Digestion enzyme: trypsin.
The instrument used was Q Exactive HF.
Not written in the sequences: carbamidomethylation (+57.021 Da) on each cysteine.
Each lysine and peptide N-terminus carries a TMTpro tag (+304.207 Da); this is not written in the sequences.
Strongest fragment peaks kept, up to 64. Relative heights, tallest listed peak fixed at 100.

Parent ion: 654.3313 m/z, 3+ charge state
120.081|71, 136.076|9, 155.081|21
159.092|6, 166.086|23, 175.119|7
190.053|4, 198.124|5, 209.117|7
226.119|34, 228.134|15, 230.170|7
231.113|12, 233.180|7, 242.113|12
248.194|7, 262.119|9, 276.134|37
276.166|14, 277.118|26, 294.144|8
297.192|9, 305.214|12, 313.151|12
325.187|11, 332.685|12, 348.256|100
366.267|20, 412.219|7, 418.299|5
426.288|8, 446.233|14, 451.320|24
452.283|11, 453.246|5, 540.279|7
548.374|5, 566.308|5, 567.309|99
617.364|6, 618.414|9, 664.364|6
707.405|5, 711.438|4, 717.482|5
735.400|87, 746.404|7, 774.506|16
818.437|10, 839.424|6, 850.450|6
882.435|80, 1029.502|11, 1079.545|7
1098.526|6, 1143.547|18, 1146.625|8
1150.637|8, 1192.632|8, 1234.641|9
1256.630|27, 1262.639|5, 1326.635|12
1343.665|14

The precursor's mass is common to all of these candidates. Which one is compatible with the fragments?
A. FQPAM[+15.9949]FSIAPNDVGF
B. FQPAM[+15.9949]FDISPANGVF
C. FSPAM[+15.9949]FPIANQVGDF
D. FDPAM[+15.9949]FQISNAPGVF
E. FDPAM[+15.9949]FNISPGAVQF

E - FDPAM[+15.9949]FNISPGAVQF.

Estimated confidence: high, 99%
Assigned peaks: 120.08 [imm F] | 155.08 [int PG] | 166.09 [y1] | 226.12 [int PGA] | 228.13 [int NI] | 242.11 [int SPG] | 262.12 [int FN] | 276.13 [y2-H2O] | 277.12 [y2-NH3] | 294.14 [y2] | 305.21 [intact tag] | 313.15 [int SPGA] | 325.19 [int PGAV] | 412.22 [int NISP] | 452.28 [b1] | 453.25 [int PGAVQ] | 567.31 [b2] | 664.36 [b3] | 707.41 [a4] | 735.40 [b4] | 818.44 [y8] | 882.44 [b5] | 1029.50 [b6] | 1079.55 [y10] | 1143.55 [b7] | 1192.63 [b8-CH4SO] | 1256.63 [b8] | 1326.64 [b9-NH3] | 1343.67 [b9]